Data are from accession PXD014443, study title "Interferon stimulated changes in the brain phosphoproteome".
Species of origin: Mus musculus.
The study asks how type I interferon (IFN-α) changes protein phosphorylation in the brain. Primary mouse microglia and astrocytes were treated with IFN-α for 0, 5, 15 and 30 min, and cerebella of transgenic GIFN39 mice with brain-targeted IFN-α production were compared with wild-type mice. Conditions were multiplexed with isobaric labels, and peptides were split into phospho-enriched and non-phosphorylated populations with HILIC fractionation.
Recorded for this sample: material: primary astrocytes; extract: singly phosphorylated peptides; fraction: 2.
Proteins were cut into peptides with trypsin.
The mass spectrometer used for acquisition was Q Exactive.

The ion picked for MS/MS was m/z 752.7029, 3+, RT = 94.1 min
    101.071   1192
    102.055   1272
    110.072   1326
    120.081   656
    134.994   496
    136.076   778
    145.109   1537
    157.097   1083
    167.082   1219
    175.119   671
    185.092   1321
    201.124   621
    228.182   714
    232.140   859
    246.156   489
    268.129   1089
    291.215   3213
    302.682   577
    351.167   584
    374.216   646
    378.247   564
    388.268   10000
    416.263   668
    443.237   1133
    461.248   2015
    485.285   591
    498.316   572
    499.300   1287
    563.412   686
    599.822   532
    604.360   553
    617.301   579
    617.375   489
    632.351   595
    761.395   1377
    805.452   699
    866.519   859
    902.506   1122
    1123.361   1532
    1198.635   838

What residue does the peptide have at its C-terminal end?
Lysine, written K.

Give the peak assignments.
101.071 Q immonium | 102.055 E immonium | 120.081 F immonium | 145.109 tag ion | 232.140 b1 | 291.215 y1 | 388.268 a3 | 416.263 b3 | 485.285 b4-H3PO4 | 563.412 y2 | 599.822 y9^2 | 632.351 b5-H3PO4 | 761.395 b6-H3PO4 | 866.519 y5 | 1198.635 y9

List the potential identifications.
- (itraq4)-SLAS(ph)FEAQGSGMSSEK(itraq4)K(itraq4) (confidence 99%)

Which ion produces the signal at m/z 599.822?
m/z 599.822 is y9^2: the last 9 residues (GSGMSSEKK), charge 2+.